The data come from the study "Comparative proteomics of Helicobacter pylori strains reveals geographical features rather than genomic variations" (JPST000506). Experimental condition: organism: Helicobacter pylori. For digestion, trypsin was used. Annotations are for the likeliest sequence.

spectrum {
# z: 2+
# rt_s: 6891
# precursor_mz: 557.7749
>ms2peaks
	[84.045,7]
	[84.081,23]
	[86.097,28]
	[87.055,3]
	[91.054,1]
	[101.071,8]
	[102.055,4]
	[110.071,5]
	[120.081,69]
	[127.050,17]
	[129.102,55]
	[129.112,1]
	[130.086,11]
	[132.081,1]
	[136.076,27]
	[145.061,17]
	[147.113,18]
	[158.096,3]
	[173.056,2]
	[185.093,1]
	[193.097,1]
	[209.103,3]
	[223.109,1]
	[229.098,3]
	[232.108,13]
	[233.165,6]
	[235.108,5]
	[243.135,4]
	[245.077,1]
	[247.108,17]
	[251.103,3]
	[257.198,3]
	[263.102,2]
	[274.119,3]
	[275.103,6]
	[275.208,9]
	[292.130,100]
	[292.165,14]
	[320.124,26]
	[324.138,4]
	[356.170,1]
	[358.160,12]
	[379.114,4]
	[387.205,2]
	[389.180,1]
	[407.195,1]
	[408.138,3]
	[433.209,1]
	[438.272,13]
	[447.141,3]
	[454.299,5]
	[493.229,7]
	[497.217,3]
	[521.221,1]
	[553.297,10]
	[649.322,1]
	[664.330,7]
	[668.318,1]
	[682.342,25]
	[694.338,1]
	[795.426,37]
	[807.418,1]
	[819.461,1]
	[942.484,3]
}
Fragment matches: immonium E-H2O at 84.045 | immonium K-NH3 at 84.081 | immonium L/I at 86.097 | immonium E at 102.055 | immonium F at 120.081 | y1-H2O at 129.102 | y1-NH3 at 130.086 | immonium Y at 136.076 | a1 at 145.061 | y1 at 147.113 | b1 at 173.056 | int. LE at 243.135 | int. ED at 245.077 | y2-H2O at 257.198 | y2 at 275.208 | a2 at 292.130 | int. YK at 292.165 | b2 at 320.124 | int. LED at 358.160 | int. DYK at 407.195 | int. EDY at 408.138 | b3 at 433.209 | y3 at 438.272 | int. LEDY at 521.221 | y4 at 553.297 | y5-H2O at 664.330 | y5 at 682.342 | y6 at 795.426
Peptide candidates:
1) [+57.0215]-DFLEDYKK: more likely than not
2) D[+57.0215]FLEDYKK: less likely
Organism: Helicobacter pylori
Observed mass: 1113.535 Da